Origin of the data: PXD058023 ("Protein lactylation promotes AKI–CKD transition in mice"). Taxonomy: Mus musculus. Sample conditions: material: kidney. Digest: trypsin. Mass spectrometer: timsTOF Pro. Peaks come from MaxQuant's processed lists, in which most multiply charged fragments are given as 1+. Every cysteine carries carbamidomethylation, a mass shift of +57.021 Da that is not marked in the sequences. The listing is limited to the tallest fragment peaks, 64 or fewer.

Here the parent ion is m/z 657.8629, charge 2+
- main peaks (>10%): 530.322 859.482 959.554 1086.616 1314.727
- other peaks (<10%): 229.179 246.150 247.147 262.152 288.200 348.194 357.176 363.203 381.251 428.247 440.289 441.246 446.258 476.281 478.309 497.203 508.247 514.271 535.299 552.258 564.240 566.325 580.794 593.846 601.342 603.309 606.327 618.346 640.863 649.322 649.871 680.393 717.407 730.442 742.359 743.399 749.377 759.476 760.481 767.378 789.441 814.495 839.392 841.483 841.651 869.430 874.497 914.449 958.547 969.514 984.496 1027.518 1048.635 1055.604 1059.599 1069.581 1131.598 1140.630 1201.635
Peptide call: LDQVEK[Lactyl]ELLR, more likely than not
Labelled peaks:
* 288.200 = y2
* 357.176 = b3
* 514.271 = b8++
* 530.322 = y4
* 535.299 = y8-NH3++
* 730.442 = y5
* 767.378 = b6-H2O
* 841.483 = y6-H2O
* 859.482 = y6
* 914.449 = b7
* 958.547 = y7
* 1027.518 = b8
* 1069.581 = y8-NH3
* 1086.616 = y8
* 1140.630 = b9
* 1201.635 = y9
* 1314.727 = parent